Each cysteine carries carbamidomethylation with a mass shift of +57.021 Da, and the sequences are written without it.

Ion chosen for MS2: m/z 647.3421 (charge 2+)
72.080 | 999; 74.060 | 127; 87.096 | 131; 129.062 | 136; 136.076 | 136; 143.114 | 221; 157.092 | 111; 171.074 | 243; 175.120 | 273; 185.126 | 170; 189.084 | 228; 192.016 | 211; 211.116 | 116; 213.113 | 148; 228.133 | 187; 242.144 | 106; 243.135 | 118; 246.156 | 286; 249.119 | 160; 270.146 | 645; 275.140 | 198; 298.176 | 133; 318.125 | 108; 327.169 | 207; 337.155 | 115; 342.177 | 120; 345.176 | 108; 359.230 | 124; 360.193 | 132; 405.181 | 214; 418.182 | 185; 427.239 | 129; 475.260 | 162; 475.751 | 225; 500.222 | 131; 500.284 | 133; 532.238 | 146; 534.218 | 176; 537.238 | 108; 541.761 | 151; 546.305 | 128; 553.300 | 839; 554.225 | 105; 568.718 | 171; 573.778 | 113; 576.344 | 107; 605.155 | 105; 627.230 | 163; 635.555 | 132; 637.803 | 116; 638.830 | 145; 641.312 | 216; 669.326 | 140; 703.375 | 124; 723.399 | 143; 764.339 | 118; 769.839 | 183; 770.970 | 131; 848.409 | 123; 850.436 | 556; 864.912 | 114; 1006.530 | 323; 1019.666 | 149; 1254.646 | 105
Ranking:
- TSVGVENTFLAR (0.99)
Formula: C56H92N16O19; Calculated mass: 1292.6725 Da; Precursor error: -2.2 ppm; Bonds covered: 6 of 11; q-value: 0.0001; Source protein: Magnesium chelatase (HFX_1268, I3R421); Protein positions: 202-213; Species: Haloferax mediterranei; Measured neutral mass: 1292.670 Da; Residues the ladder does not order: T1-S2, E6-L10
Peak labels:
72.080 | 999 imm(V); 74.060 | 127 a(1); 87.096 | 131 ?; 129.062 | 136 ?; 136.076 | 136 ?; 143.114 | 221 ?; 157.092 | 111 ?; 171.074 | 243 b(2)-H2O; 175.120 | 273 y(1); 185.126 | 170 internal LA; 189.084 | 228 b(2); 192.016 | 211 ?; 211.116 | 116 ?; 213.113 | 148 ?; 228.133 | 187 ?; 242.144 | 106 ?; 243.135 | 118 ?; 246.156 | 286 y(2); 249.119 | 160 ?; 270.146 | 645 b(3)-H2O; 275.140 | 198 ?; 298.176 | 133 ?; 318.125 | 108 ?; 327.169 | 207 b(4)-H2O; 337.155 | 115 ?; 342.177 | 120 ?; 345.176 | 108 b(4); 359.230 | 124 ?; 360.193 | 132 ?; 405.181 | 214 ?; 418.182 | 185 ?; 427.239 | 129 ?; 475.260 | 162 y(8)++; 475.751 | 225 ?; 500.222 | 131 ?; 500.284 | 133 ?; 532.238 | 146 ?; 534.218 | 176 ?; 537.238 | 108 ?; 541.761 | 151 ?; 546.305 | 128 ?; 553.300 | 839 y(10)++; 554.225 | 105 ?; 568.718 | 171 ?; 573.778 | 113 ?; 576.344 | 107 ?; 605.155 | 105 ?; 627.230 | 163 ?; 635.555 | 132 ?; 637.803 | 116 ?; 638.830 | 145 parent-NH3++; 641.312 | 216 ?; 669.326 | 140 b(7)-H2O; 703.375 | 124 y(6)-H2O; 723.399 | 143 ?; 764.339 | 118 ?; 769.839 | 183 ?; 770.970 | 131 ?; 848.409 | 123 ?; 850.436 | 556 y(7); 864.912 | 114 ?; 1006.530 | 323 y(9); 1019.666 | 149 ?; 1254.646 | 105 ?

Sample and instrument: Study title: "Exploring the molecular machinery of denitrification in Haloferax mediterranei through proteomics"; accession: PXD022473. The sample was obtained from Haloferax mediterranei ATCC 33500. Experimental condition: strain: R-4 (ATCC 33500); material: membrane fraction (detergent micelles); genotype: wild type; treatment: anaerobic with 50 mM nitrate (denitrifying); time: 6 days anaerobic incubation; medium: 20% salt water with 0.5% yeast extract; extract: Triton X-100 solubilised membrane proteins; method: reversed-phase peptide LC, positive ESI QTOF, Auto MS/MS. Digested with trypsin. Note that fragmentation was by CID.